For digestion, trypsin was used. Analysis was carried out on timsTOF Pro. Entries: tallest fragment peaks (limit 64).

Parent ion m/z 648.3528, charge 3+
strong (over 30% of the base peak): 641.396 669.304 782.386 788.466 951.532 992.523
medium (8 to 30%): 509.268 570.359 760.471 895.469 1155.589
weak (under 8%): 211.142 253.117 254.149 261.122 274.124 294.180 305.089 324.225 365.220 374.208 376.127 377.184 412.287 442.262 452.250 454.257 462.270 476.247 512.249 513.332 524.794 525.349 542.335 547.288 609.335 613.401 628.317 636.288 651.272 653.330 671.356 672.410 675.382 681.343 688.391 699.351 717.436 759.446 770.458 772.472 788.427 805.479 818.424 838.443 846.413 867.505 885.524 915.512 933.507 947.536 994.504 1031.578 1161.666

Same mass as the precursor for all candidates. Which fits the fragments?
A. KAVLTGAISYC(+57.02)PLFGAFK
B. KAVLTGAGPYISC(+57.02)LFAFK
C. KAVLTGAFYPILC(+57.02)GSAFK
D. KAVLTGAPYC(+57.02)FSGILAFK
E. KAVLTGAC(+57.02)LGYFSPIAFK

(C)

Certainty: 0.99
Matched peaks: 211.142 is PI internal, 261.122 is YP internal, 274.124 is LC(+57.02) internal, 294.180 is y2, 305.089 is C(+57.02)GS internal, 324.225 is PIL internal, 365.220 is y3, 374.208 is YPI internal, 376.127 is C(+57.02)GSA internal, 377.184 is TGAF internal, 412.287 is b4, 452.250 is y4, 509.268 is y5, 513.332 is b5, 524.794 is b10^2, 570.359 is b6, 613.401 is a7, 641.396 is b7, 669.304 is y6, 760.471 is a8, 770.458 is b8-H2O, 782.386 is y7, 788.466 is b8, 895.469 is y8, 933.507 is b9-H2O, 951.532 is b9, 992.523 is y9, 1155.589 is y10, 1161.666 is b11